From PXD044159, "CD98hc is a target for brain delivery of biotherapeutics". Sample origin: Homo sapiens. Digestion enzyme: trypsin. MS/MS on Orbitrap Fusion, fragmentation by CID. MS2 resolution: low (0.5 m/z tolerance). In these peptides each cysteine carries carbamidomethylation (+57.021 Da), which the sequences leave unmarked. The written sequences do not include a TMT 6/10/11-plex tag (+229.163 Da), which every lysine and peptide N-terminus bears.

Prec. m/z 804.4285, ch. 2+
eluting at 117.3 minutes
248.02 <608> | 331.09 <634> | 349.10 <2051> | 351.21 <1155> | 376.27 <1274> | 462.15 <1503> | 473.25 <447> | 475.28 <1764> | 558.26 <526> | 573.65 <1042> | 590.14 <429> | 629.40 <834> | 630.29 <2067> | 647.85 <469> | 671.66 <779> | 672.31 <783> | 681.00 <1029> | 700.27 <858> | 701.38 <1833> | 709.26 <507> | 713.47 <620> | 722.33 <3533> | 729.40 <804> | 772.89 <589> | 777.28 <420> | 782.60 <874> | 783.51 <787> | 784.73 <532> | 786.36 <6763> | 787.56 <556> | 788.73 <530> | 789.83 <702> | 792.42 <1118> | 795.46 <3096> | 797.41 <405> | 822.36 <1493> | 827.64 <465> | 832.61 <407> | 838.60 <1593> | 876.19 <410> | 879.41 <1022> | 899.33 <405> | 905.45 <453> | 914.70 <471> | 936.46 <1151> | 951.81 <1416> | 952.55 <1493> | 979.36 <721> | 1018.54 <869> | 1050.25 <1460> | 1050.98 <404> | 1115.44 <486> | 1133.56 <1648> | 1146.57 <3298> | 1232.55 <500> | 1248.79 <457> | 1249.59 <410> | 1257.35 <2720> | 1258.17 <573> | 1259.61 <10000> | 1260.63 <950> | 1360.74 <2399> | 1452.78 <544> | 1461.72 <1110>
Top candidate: GSYGDLGGPIITTQ
Confidence in the match: 99%
PTMs: only the fixed ones | Elemental formula: C68[13C]4H115N16[15N]O24 | Theoretical neutral mass: 1606.8405 Da | Precursor error: +1.2 ppm | Intensity explained: 48% | Cleavages seen: 8 of 13 | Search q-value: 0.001 | Organism: Homo sapiens | Neutral mass: 1606.842 Da | Cleavage: one end was not made by the enzyme
Assignments: 248.02 [y2], 331.09 [y3-H2O], 349.10 [y3], 462.15 [y4], 558.26 [y5-NH3], 672.31 [y6], 709.26 [b5], 729.40 [y7], 786.36 [y8], 795.46 [precursor-H2O++], 822.36 [b6], 879.41 [b7], 899.33 [y9], 936.46 [b8], 1146.57 [b10], 1259.61 [b11], 1260.63 [b11 M+1], 1360.74 [b12], 1461.72 [b13]